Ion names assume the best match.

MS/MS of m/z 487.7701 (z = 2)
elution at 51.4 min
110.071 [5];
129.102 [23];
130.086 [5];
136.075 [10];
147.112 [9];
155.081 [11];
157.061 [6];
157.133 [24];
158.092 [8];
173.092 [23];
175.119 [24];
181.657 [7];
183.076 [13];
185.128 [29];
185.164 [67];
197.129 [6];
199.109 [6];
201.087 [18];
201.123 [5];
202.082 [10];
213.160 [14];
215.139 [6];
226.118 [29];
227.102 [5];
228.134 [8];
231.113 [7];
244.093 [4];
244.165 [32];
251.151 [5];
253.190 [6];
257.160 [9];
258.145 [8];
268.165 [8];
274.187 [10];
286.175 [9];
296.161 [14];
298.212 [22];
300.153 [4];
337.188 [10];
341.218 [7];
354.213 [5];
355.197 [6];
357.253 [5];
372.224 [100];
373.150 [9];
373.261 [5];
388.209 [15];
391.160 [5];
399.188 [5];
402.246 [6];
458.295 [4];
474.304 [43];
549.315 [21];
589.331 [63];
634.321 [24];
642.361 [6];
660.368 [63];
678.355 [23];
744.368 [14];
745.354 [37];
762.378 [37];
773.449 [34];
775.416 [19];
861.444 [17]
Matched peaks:
m/z 129.102: y1-H2O
m/z 130.086: y1-NH3
m/z 147.112: y1
m/z 185.164: a2
m/z 213.160: b2
m/z 257.160: y2-H2O
m/z 258.145: y2-NH3
m/z 341.218: b3
m/z 354.213: y3-H2O
m/z 355.197: y3-NH3
m/z 372.224: y3
m/z 391.160: int. QFD
m/z 634.321: y5
m/z 744.368: y6-H2O
m/z 745.354: y6-NH3
m/z 762.378: y6
m/z 861.444: y7
Top hit: IVQFDPQK
Certainty: 0.99
Calculated mass: 973.5233 Da
Precursor mass error: +2.4 ppm
Bond coverage: 5 of 7
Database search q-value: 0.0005
Apparently also in the isolation window: EALADTVVR (2+, m/z 487.27): y1 175.119, b2 201.087, y2 274.187, y4 474.304, y5 589.331, y6 660.368, y7 773.449

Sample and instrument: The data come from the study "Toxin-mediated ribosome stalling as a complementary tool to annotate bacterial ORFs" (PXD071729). Origin (species): Mycobacterium tuberculosis H37Rv. The protein sample was treated with trypsin for digestion. Instrument = Orbitrap Eclipse.